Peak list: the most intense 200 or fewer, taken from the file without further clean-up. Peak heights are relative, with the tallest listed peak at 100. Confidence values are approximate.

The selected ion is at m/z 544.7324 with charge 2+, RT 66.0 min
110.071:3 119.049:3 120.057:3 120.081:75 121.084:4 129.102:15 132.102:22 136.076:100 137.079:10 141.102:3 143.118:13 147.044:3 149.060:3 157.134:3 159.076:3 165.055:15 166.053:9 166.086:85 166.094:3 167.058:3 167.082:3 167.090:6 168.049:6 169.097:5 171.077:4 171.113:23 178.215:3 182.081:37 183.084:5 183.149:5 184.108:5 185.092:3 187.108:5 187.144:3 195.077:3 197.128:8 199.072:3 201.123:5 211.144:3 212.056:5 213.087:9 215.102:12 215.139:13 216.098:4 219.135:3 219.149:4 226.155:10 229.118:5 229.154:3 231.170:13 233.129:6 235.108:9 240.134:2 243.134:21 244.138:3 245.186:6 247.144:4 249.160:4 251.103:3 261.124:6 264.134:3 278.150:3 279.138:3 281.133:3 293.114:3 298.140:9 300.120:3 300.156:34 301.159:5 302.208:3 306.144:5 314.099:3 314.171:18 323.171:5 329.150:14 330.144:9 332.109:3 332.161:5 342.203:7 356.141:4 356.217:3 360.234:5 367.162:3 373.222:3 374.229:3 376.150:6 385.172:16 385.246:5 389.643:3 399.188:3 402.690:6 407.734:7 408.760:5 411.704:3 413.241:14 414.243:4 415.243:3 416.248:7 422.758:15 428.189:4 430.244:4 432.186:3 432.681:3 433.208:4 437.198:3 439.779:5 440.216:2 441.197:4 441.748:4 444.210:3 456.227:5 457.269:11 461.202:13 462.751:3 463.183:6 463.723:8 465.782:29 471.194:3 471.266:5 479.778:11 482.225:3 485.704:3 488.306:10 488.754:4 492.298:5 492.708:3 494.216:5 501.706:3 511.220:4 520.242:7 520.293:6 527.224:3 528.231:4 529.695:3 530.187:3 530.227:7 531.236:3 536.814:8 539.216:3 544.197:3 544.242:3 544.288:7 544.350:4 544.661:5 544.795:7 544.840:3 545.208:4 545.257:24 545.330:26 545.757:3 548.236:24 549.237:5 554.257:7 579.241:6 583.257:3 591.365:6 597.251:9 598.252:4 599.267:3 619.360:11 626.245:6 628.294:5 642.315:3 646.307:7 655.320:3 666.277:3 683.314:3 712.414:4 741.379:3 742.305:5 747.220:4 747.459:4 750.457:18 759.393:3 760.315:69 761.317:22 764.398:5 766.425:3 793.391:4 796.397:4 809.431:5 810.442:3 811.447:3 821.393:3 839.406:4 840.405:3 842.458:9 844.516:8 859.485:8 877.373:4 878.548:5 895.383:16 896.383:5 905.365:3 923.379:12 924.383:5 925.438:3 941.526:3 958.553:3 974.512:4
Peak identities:
y1 +F	166.086
y2 +Y	329.150
b2 +YP	261.124
b3 +A	332.161
b4 +E	461.202
b5 +S	548.236
b7 +PD	760.315
b8 +Y	923.379
b5-H2O	530.227
b7-H2O	742.305
b8-H2O	905.365
a2	233.129
a4	433.208
a5	520.242
a8	895.383
internal PAE	298.140
internal SPD	300.120
internal PDY	376.150
internal PAES	385.172
internal SPDY	463.183
internal PAESP	482.225
internal PAESPD	597.251
imm(F)	120.081
imm(Y)	136.076
imm(F) isotope	121.084
imm(Y) isotope	137.079
b5 isotope	549.237
internal PAESPD isotope	598.252
b7 isotope	761.317
a8 isotope	896.383
b8 isotope	924.383
Ranking:
1) YPAESPDYF | 0.98
Modifications: none; Chemical formula: C52H65N9O17; Theoretical neutral mass: 1087.4498 Da; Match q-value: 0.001; Protein: E3 ubiquitin-protein ligase FANCL (FANCL, Q9NW38); Species: Homo sapiens; Observed mass: 1087.450 Da; Stretches of unproven order: Y1-P2, P6-D7
Likely also present: NPKPKFFVL (2+, m/z 545.33): y1 132.102, y2 231.170, b6 712.414, y6 750.457, b7 859.485, y7 878.548, b8 958.553

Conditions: Species of origin: Homo sapiens. Sample conditions: extract: HLA-I bound peptides (immunoprecipitation). Enzyme field: none; sample not digested. The instrument was Orbitrap Fusion Lumos, and the fragmentation method was HCD.